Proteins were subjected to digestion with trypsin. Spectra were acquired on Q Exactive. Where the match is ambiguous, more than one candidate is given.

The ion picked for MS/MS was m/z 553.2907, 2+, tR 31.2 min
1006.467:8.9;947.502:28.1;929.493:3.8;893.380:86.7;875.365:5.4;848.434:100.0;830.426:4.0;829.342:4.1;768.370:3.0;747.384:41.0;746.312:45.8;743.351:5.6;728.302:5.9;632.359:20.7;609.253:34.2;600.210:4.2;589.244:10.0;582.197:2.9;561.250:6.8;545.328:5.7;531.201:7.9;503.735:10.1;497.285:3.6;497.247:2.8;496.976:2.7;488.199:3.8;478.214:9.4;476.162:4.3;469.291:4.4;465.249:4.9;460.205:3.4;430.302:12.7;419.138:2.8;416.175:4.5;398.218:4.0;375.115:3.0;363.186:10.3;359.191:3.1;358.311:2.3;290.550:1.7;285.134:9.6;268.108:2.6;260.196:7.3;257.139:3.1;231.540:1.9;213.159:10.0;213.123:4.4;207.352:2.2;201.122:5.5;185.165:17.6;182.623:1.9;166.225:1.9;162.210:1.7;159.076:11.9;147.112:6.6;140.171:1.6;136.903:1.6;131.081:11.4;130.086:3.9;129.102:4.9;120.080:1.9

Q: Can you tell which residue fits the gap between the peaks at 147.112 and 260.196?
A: Peak-to-peak difference 113.084; matches leucine or isoleucine (L/I), residue mass 113.084.

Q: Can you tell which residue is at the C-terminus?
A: Lysine (K).

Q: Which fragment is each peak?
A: 147.112 is y1 +K, 260.196 is y2 +I, 430.302 is y4 +GI, 545.328 is y5 +D, 632.359 is y6 +S, 747.384 is y7 +D, 848.434 is y8 +T, 947.502 is y9 +V, 159.076 is b2 +SA, 359.191 is b4 +VT, 561.250 is b6 +DS, 129.102 is y1-H2O, 130.086 is y1-NH3, 830.426 is y8-H2O, 929.493 is y9-H2O, 465.249 is y9-H2O 2+, 131.081 is a2, 201.122 is int. VT, 375.115 is int. DSDG, 419.138 is int. TDSD

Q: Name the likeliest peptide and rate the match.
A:
- SAVTDSDGIIK [99%]

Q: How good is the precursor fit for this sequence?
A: Error in ppm: +0.5 (calculated m/z 553.2904).

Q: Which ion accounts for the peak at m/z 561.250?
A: m/z 561.250 corresponds to b6, i.e. the first 6 residues (SAVTDS), charge 1+.

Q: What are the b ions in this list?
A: b2, b4 and b6.